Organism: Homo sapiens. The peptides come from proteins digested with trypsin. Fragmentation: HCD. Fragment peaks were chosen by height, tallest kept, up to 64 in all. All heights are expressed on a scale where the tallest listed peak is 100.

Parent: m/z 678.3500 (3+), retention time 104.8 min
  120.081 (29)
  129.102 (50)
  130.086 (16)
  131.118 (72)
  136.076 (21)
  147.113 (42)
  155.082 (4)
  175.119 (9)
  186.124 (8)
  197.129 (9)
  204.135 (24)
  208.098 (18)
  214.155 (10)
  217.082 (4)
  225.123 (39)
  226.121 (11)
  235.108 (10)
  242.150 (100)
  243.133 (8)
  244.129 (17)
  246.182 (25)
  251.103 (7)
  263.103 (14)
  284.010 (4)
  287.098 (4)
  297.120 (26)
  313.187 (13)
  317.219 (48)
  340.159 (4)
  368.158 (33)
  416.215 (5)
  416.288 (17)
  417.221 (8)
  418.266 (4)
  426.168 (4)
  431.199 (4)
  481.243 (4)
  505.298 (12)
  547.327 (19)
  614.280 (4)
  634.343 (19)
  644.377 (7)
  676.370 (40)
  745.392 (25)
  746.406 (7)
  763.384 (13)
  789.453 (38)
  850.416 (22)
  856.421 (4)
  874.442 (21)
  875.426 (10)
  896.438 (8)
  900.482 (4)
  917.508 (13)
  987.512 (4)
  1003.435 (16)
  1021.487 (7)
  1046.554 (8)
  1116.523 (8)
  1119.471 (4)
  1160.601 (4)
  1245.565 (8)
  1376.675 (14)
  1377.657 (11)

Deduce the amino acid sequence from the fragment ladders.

At charge 3+, a precursor m/z of 678.3500 gives a neutral mass of 2032.028 Da.

From the C-terminus, the y series, with water plus one proton (19.018) as its origin:
y1 147.113: +128.095 = K
y2 246.182: +99.069 = V
y3 317.219: +71.037 = A
y4 416.288: +99.069 = V
y5 547.327: +131.039 = M
y6 676.370: +129.043 = E
y7 789.453: +113.083 = L/I
y8 917.508: +128.055 = Q
y9 1046.554: +129.046 = E
y10 1160.601: +114.047 = N
y12 1376.675: +216.074 = maybe D + T, or E + S; order not shown
Beyond the last y ion, up to the whole peptide (MH+): 656.36 = an open gap

Beginning at a proton (1.007), read the b ions from the N-terminus:
b2 242.150: +241.143 = maybe L/I + Q; order not shown
b3 313.187: +71.037 = A
b? 1116.523: +803.336 = an open gap

b 313.187 plus y 1376.675 differs from the neutral mass plus two protons by 344.18 = an open gap

That gives (241.143 Da)A(344.18 Da)(216.074 Da)NEQLEMVAVK; these steps do not settle the rest. L stands for leucine or isoleucine, which have the same mass.

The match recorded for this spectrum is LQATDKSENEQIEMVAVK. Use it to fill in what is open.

The gap of 241.143 is LQ, calculated 241.143.
The gap of 344.18 is TDK, calculated 344.170.
The gap of 216.074 is SE, calculated 216.075.
Peptide mass: 2032.015 Da (calculated).

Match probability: 99%
Annotation:
129.102 → y1-H2O+
130.086 → y1-NH3+
147.113 → y1+
214.155 → a2+
217.082 → TD internal
225.123 → b2-NH3+
242.150 → b2+
243.133 → IE internal
244.129 → DK internal
246.182 → y2+
313.187 → b3+
317.219 → y3+
416.215 → ATDK internal
416.288 → y4+
431.199 → EMVA internal
547.327 → y5+
614.280 → b11-NH3++
676.370 → y6+
789.453 → y7+
896.438 → y16++
900.482 → y8-NH3+
917.508 → y8+
1046.554 → y9+
1116.523 → b10+
1160.601 → y10+
1376.675 → y12+
Likely also present: FDYSGVGSSDGNSEESTLGK, charge 3, m/z 679.30; its peaks: y2+ 204.135, b2+ 263.103, y4+ 418.266, b3+ 426.168, y5+ 505.298, y6+ 634.343, y7+ 763.384, y8+ 850.416, y10+ 1021.487